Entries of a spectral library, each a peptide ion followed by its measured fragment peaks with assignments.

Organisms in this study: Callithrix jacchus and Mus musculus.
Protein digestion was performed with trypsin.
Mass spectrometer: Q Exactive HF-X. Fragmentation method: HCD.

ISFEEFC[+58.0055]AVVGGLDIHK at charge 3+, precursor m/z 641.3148
<peaks>
134.0271		13
136.0757		10
147.1126		8 y1+
155.0929		31
156.0773		6
173.1284		38 a2+
175.1189		12
183.1129		6 b2-H2O+
201.1232		25 b2+
207.1126		24 internal-SF-CO
235.1058		16 internal-SF
241.0815		8 internal-EE-H2O
248.1144		6
249.0998		22
249.1217		21 internal-FE-CO
251.1498		8 internal-IH
259.0927		13 internal-EE
266.1281		31
266.1612		28 y2-H2O+
277.1181		25 internal-FE
284.1231		20
284.1716		44 y2+
304.2020		37
309.0891		7 internal-FC[+58.0055]
330.1789		7 b3-H2O+
343.1613		9 internal-GGLD
364.1515		9 internal-SFE
388.1505		7 internal-FEE-H2O
397.2059		8
397.2560		19 y3+
406.1596		18 internal-FEE
420.1184		7
423.2343		7
475.1824		9
482.2960		6
491.1558		7
493.1961		11 internal-SFEE
510.2905		9
512.2802		12 y4+
560.2974		19
565.3094		8
593.3112		19
622.2461		9
662.3253		14
664.3717		7 y6-H2O+
682.3864		20 y6+
688.3464		19
692.3696		13
721.3932		11 y7-H2O+
739.2663		7
739.4094		100 y7+
801.4329		14
820.4559		6
838.4774		75 y8+
872.4794		16
904.4461		9
937.5473		22 y9+
985.4002		8 b8+
1008.5836		11 y10+
1019.5348		16
1148.5643		12
1169.5858		14
1261.6678		10
1316.6442		9
</peaks>
Chance of being right: 0.99